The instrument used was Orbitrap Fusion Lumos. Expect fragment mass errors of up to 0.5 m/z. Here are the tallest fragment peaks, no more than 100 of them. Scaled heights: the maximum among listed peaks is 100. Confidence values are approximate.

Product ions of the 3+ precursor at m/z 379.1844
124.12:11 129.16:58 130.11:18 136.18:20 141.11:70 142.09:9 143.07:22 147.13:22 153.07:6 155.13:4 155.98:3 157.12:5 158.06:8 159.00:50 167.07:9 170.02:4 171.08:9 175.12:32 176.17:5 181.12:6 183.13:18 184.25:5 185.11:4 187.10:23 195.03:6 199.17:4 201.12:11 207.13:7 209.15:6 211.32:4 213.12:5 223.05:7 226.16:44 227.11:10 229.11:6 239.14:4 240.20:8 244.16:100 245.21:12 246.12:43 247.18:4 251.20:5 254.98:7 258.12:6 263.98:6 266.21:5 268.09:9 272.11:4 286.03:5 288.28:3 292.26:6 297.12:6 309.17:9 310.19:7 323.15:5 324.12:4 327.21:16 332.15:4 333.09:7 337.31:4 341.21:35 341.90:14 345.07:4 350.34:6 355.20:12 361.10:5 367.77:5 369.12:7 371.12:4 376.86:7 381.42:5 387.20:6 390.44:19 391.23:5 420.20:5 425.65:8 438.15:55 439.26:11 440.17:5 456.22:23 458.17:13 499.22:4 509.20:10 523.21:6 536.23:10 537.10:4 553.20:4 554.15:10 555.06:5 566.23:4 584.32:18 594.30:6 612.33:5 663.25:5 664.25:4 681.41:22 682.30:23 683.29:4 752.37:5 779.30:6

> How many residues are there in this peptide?
10 residues long.

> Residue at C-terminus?
Lysine [K].

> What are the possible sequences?
GEVAPKET[Phospho]PK, confident, 99%

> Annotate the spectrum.
129.16 -> y1-H2O, 147.13 -> y1, 159.00 -> a2, 187.10 -> b2, 226.16 -> y2-H2O, 244.16 -> y2, 268.09 -> b3-H2O, 327.21 -> y3-H3PO4, 341.90 -> y5++, 390.44 -> y6++, 425.65 -> y7++, 456.22 -> y4-H3PO4, 536.23 -> y4-H2O, 537.10 -> y4-H2O iso1, 554.15 -> y4, 584.32 -> y5-H3PO4, 681.41 -> y6-H3PO4, 682.30 -> y5, 683.29 -> y5 iso1, 779.30 -> y6